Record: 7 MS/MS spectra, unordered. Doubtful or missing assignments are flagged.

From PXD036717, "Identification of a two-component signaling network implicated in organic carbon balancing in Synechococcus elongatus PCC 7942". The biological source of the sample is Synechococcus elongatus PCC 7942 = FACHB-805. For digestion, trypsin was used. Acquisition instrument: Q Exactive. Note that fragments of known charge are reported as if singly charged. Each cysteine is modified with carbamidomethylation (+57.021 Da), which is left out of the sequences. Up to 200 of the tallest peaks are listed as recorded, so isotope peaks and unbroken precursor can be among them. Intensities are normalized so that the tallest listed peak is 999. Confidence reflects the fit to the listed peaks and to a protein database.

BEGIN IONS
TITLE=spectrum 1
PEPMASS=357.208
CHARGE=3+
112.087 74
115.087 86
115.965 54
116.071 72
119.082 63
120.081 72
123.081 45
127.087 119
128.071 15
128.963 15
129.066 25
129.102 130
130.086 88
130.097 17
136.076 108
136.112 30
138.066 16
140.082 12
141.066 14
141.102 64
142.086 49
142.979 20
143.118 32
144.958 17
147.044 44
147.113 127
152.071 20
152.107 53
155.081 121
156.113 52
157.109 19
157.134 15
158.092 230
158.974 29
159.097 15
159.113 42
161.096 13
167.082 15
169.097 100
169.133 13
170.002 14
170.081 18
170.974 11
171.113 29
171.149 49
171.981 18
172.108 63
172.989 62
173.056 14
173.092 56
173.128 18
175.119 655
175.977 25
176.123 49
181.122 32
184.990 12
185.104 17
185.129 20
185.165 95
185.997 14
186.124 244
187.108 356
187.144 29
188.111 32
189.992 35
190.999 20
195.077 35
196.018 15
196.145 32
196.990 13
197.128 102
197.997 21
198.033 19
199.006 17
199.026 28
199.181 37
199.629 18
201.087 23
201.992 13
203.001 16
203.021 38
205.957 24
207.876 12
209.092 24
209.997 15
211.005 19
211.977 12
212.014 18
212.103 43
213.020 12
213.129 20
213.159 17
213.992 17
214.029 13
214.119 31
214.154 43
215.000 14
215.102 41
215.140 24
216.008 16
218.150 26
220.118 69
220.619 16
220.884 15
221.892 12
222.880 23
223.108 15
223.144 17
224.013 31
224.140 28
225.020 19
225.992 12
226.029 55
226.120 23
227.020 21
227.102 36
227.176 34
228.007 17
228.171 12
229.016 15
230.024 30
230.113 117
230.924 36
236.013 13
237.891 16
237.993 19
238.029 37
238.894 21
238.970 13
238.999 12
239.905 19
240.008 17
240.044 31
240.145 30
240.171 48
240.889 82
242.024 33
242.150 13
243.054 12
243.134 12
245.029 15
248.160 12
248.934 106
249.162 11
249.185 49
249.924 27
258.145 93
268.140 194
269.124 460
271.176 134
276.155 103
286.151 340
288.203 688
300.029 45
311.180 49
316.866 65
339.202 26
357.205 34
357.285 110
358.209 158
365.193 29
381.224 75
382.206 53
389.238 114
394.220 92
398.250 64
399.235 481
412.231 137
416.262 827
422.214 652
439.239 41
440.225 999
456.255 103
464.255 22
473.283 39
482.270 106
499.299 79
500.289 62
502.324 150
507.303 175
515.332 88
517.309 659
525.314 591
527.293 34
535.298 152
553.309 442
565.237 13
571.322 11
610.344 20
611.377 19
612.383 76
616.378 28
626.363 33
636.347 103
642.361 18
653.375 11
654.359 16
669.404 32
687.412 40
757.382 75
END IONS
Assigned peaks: imm. R-NH3 (112.087) | internal PG-CO (127.087) | internal GL-CO (143.118) | internal PG (155.081) | y_1-H2O (157.109) | y_1-NH3 (158.092) | y_1-NH3 M+1 (159.097) | internal GL (171.113) | y_1 (175.119) | y_1 M+1 (176.123) | internal LT-CO (187.144) | internal LT-H2O (197.128) | b_4-NH3++ (212.103) | internal QL-CO (214.154) | internal LT (215.140) | internal TQ (230.113) | internal QL (242.150) | b_2-H2O (268.140) | b_2-NH3 (269.124) | y_2-NH3 (271.176) | b_2 (286.151) | y_2 (288.203) | internal RPG (311.180) | b_3-H2O (365.193) | y_3-H2O (398.250) | y_3-NH3 (399.235) | a_4 (412.231) | y_3 (416.262) | b_4-H2O (422.214) | b_4 (440.225) | y_4-H2O (499.299) | y_4 (517.309) | a_5 (525.314) | b_5-H2O (535.298) | b_5 (553.309) | y_5-H2O (612.383) | a_6 (626.363) | b_6-H2O (636.347) | b_6 (654.359) | y_6-H2O (669.404) | y_6 (687.412)
Top candidate: ERPGLTQLR - confident
PTMs: none | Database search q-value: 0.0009

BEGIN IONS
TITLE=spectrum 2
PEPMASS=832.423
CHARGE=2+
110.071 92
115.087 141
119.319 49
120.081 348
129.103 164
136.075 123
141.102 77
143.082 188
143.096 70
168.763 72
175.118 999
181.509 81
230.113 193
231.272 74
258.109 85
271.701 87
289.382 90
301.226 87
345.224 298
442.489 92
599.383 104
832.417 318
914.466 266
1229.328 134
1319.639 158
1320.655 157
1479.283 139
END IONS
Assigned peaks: a_2 (115.087) | imm. F (120.081) | b_2 (143.082) | y_1 (175.118) | b_3 (230.113) | internal GEA (258.109) | y_3 (345.224) | y_8-NH3 (914.466)
Top candidate: AASFGEAVSDRVEGLR - fairly confident
PTMs: none | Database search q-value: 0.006

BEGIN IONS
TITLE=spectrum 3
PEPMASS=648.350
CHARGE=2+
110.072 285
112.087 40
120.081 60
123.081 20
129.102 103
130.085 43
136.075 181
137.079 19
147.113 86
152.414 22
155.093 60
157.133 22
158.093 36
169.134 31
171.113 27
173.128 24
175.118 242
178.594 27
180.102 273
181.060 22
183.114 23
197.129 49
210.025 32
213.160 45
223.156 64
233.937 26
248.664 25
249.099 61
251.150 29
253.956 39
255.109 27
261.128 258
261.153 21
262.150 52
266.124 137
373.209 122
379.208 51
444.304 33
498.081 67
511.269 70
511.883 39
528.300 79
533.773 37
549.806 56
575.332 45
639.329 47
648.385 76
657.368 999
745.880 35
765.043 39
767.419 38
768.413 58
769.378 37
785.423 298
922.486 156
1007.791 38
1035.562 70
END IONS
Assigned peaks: imm. H (110.072) | imm. R-NH3 (112.087) | y_1-NH3 (158.093) | internal LG (171.113) | y_1 (175.118) | b_2-CH4SO (197.129) | internal IH-CO (223.156) | internal IH (251.150) | b_2 (261.128) | internal HQ (266.124) | internal IHQ (379.208) | b_4 (511.269) | b_5-CH4SO (575.332) | b_5 (639.329) | y_7 (657.368) | y_8-H2O (767.419) | y_8 (785.423) | y_9 (922.486) | y_10 (1035.562)
Top candidate: IM(ox)IHQPLGGTGR - fairly confident
PTMs: oxidation on M2 | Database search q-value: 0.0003

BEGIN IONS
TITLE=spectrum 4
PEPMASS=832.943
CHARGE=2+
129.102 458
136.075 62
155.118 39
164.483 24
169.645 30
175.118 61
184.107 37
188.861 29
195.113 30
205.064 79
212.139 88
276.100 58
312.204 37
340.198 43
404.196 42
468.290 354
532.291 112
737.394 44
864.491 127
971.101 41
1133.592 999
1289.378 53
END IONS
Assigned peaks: y_1 (175.118) | internal M(ox)G (205.064) | b_2-CH4SO (212.139) | internal M(ox)GA (276.100) | b_4-CH4SO (340.198) | b_4 (404.196) | b_5-CH4SO (468.290) | b_5 (532.291) | b_8-CH4SO (737.394) | y_8 (864.491) | y_11 (1133.592)
Top candidate: KM(ox)GAKPGDAFTISLGR - fairly confident
PTMs: oxidation on M2 | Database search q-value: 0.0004

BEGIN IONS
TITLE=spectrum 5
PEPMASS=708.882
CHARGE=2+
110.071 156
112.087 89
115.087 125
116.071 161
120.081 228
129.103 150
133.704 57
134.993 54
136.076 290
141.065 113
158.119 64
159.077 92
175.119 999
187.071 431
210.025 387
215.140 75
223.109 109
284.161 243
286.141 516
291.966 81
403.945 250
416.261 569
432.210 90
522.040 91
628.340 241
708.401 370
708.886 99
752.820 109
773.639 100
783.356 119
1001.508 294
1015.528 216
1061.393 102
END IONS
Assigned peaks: imm. R-NH3 (112.087) | imm. F (120.081) | a_2 (159.077) | y_1 (175.119) | b_2 (187.071) | b_3 (286.141) | y_3 (416.261) | y_5 (628.340) | prec++ (708.886) | b_9 (1001.508) | y_8-NH3 (1015.528)
Top candidate: GEVVFTRPDLQR - fairly confident
PTMs: none | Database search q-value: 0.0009

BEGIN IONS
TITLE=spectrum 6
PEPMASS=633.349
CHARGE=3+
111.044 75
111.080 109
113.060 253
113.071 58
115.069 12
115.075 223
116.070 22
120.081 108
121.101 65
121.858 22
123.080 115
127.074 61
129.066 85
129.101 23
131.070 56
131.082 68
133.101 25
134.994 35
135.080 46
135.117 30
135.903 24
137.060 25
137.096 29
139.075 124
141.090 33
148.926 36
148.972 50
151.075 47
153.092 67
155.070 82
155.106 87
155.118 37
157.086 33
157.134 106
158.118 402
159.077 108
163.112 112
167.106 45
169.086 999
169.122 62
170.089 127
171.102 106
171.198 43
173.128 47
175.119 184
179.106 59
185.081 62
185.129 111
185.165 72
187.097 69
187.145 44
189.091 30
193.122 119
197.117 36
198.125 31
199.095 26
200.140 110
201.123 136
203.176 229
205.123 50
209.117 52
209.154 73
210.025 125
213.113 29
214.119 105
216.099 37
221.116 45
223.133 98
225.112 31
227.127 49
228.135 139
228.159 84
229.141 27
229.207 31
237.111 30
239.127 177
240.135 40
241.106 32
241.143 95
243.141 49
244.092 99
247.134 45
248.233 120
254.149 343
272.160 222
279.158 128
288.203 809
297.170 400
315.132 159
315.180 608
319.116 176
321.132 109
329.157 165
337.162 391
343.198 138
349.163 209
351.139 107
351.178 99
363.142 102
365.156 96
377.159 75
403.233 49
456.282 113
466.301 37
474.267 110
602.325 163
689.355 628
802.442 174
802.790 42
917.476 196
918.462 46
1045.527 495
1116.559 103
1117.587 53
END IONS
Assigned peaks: a_2 (131.082) | b_2 (159.077) | y_1 (175.119) | internal GAD (244.092) | b_3-H2O (254.149) | b_3 (272.160) | y_2 (288.203) | internal QAD (315.132) | b_4 (343.198) | y_3 (403.233) | b_5 (456.282) | y_4 (474.267) | y_5 (602.325) | y_6 (689.355) | y_7 (802.442) | y_8 (917.476) | y_10 (1045.527) | y_11 (1116.559)
Top candidate: ASLALVNLAGADLSQADLR - confident
PTMs: none | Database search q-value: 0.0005

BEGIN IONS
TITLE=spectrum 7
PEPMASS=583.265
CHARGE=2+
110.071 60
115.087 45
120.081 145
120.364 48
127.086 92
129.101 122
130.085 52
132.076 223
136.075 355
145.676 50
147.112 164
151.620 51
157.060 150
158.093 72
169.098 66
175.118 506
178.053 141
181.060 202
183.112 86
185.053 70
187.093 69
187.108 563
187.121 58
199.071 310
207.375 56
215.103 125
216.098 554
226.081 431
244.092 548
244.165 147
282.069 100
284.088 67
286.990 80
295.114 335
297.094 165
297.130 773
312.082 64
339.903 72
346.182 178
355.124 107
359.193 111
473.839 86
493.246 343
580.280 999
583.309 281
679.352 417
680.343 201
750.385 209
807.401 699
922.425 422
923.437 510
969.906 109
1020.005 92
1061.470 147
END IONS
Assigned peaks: none
Top candidate: no confident match